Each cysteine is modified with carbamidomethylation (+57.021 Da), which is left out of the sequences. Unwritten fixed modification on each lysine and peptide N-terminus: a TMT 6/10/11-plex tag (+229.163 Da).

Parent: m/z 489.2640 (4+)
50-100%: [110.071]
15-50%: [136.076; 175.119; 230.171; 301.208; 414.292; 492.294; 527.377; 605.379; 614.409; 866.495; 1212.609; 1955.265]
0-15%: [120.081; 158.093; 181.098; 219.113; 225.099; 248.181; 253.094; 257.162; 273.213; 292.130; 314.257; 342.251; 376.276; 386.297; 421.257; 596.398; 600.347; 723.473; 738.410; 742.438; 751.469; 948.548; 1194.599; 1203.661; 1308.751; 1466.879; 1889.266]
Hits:
1. ALLSHDSGSDHLAFVR [very high, 99%]
Mods: only the fixed ones; Theoretical neutral mass: 1953.0271 Da; Bonds covered: 11 of 15; Source protein: ATP-dependent RNA helicase DHX30 (DHX30, Q7L2E3); Position in protein: 926-941; Species: Homo sapiens; Precursor neutral mass: 1953.027 Da
What each peak is: imm(H) = 110.071, imm(F) = 120.081, y1-17 = 158.093, y1 = 175.119, int. AF = 219.113, int. SH = 225.099, whole tag = 230.171, int. HD = 253.094, y2-17 = 257.162, a1 = 273.213, b1 = 301.208, a2 = 386.297, b2 = 414.292, y3 = 421.257, y4 = 492.294, b3 = 527.377, b4-18 = 596.398, y5 = 605.379, b4 = 614.409, a5 = 723.473, y6 = 742.438, b5 = 751.469, b6 = 866.495, b10-18 = 1194.599, b10 = 1212.609

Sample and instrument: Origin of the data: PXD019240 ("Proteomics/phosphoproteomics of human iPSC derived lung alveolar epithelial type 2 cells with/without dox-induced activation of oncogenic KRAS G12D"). Origin (species): Homo sapiens. The sample: strain: iPSC line with NKX2-1 GFP and SFTPC tdTomato reporters; material: iPSC-derived alveolar epithelial type 2 cells; genotype: doxycycline-inducible KRAS G12D in AAVS1; extract: whole proteome; tmt mix: doxycycline vs vehicle. The peptides result from digestion with trypsin. Instrument used: Q Exactive HF-X. Where isotope peaks gave a fragment's charge, it was converted to its singly charged m/z.